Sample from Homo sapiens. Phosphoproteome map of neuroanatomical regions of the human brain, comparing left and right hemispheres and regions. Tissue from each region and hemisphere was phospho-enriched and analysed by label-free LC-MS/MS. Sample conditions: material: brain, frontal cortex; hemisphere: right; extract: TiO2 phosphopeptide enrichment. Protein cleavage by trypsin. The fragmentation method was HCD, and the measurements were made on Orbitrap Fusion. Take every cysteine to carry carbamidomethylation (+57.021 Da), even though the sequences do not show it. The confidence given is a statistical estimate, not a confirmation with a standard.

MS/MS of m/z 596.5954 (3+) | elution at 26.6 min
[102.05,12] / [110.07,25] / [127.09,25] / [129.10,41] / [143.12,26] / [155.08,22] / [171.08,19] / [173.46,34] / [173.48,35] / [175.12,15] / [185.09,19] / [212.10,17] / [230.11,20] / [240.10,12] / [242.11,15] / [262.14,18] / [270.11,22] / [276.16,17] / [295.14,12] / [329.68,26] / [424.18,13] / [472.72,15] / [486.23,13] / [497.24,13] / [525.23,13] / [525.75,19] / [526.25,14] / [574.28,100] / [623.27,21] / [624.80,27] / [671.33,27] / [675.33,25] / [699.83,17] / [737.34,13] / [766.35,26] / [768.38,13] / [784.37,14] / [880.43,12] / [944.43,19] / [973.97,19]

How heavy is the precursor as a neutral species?
It comes to 1786.764 Da, via (m/z − 1.00728) × 3.

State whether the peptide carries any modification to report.
Yes, namely cyclisation to pyroglutamate on the N-terminus and phosphorylation on S11.

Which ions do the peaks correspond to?
Imm-E at 102.05 | Imm-H at 110.07 | a(2) at 155.08 | y(1) at 175.12 | int ASA-H2O at 212.10 | int ASA at 230.11 | a(3) at 242.11 | b(3) at 270.11 | y(2) at 276.16 | y(5)(2+) at 329.68 | b(5)-H2O at 424.18 | y(8)-H3PO4(2+) at 497.24 | b(6)-H2O at 525.23 | y(9)-H3PO4(2+) at 525.75 | y(10)-H3PO4(2+) at 574.28 | y(10)(2+) at 623.27 | y(11)-H3PO4(2+) at 624.80 | y(12)-H3PO4(2+) at 675.33

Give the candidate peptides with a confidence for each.
[Gln->pyro-Glu]-QASATTPGHES[Phospho]PRETR (confident, 98%)

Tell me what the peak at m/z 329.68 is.
m/z 329.68 is due to y(5)(2+), that is, the last 5 residues (PRETR), charge 2+.

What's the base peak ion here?
m/z 574.28: y(10)-H3PO4(2+), the last 10 residues (PGHESPRETR), charge 2+ after loss of phosphoric acid.